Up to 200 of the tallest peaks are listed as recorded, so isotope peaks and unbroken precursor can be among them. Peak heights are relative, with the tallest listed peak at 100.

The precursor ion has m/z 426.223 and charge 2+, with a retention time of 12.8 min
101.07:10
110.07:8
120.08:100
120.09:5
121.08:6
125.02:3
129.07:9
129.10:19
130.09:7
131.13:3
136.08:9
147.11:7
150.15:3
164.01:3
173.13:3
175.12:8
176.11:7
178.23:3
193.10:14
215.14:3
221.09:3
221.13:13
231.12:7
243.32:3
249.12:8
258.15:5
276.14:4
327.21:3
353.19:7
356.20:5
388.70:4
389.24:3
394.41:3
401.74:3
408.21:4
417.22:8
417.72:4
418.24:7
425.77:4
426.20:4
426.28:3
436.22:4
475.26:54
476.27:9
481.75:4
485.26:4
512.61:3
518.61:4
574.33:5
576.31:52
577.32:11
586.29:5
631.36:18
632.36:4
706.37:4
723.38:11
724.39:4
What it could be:
- GAFTGATAR	0.95
Mods: none
Calculated mass: 850.4297 Da
Cleavages seen: 5 of 8
Protein match: Stage 0 sporulation protein A homolog (SAMN02745219_00277, A0A1M6B257)
Measured neutral mass: 850.431 Da
Order taken from the database: G1-A2, A6-A8
Annotation:
| m/z | ion |
|---|---|
| 101.07 | a2+ |
| 120.08 | immonium F |
| 121.08 | immonium F iso1 |
| 129.07 | b2+ |
| 175.12 | y1+ |
| 221.13 | internal FT-CO |
| 249.12 | internal FT |
| 276.14 | b3+ |
| 388.70 | y8-H2O++ |
| 417.22 | prec-H2O++ |
| 417.72 | prec-H2O++ iso1 |
| 418.24 | y4+ |
| 475.26 | y5+ |
| 476.27 | y5+ iso1 |
| 576.31 | y6+ |
| 577.32 | y6+ iso1 |
| 723.38 | y7+ |

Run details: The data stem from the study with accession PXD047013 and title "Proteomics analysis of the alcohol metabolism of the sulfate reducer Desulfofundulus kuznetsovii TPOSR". Organism of origin: Desulfofundulus sp. TPOSR. Conditions of this sample: strain: TPOSR (DSM 110707); genome: GCF_011393055.1; material: cells; treatment: lactate (20 mM) as electron donor; time: mid-exponential phase. Peptides were produced with trypsin as the protease. Precursors were fragmented using HCD; instrument: Orbitrap Exploris 480.